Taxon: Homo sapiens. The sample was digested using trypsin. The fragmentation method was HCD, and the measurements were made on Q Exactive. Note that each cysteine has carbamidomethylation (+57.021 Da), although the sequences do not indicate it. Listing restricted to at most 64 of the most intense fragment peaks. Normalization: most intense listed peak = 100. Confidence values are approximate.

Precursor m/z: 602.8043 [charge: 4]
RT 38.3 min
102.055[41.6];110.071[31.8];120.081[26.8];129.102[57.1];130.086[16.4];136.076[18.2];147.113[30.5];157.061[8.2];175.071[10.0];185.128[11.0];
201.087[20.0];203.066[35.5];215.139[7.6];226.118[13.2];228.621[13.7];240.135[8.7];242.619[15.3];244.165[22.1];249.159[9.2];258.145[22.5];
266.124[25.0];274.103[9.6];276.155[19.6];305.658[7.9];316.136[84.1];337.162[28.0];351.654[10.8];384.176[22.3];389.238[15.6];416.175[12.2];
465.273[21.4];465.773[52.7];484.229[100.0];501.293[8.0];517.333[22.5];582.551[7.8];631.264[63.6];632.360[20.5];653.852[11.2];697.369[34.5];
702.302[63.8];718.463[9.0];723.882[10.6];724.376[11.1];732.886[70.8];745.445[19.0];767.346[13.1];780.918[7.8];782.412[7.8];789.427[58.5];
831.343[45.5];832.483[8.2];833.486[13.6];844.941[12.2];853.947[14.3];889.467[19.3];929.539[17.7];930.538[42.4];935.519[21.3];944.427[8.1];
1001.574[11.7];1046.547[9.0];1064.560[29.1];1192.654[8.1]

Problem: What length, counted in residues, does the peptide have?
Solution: 20 amino acid residues.

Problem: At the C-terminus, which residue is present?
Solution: Lysine (K).

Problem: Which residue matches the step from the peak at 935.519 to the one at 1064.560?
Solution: With a residue mass of 129.043, glutamate (E) matches the gap of 129.041.

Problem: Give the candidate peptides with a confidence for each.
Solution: HQAFM[+15.9949]AELASNKEW[+3.9949]LDKIEK
Posterior probability: 0.90

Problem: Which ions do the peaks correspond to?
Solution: 484.229 is b4; 316.136 is b5²⁺; 732.886 is y12²⁺; 702.302 is b6; 631.264 is b5; 789.427 is y13²⁺; 129.102 is y1-H2O; 831.343 is b7; 102.055 is imm E; 697.369 is y11²⁺; 110.071 is imm H; 147.113 is y1; 1064.560 is y8; 337.162 is b3; 120.081 is imm F; 266.124 is b2; 258.145 is y2-H2O; 517.333 is y4; 935.519 is y7; 632.360 is y5; 201.087 is internal AE; 276.155 is y2; 889.467 is y15²⁺; 745.445 is y6; 130.086 is y1-NH3; 389.238 is y3; 242.619 is b4²⁺; 853.947 is y14²⁺; 767.346 is b7-CH4SO; 416.175 is b7²⁺; 844.941 is y14-H2O²⁺; 653.852 is y10²⁺; 724.376 is y12-NH3²⁺; 185.128 is internal LA; 351.654 is b6²⁺; 723.882 is y12-H2O²⁺; 1046.547 is y8-H2O; 944.427 is b8; 1192.654 is y9; 780.918 is y13-NH3²⁺

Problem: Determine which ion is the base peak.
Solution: At m/z 484.229: b4, corresponding to the first 4 residues (HQAF), charge 1+.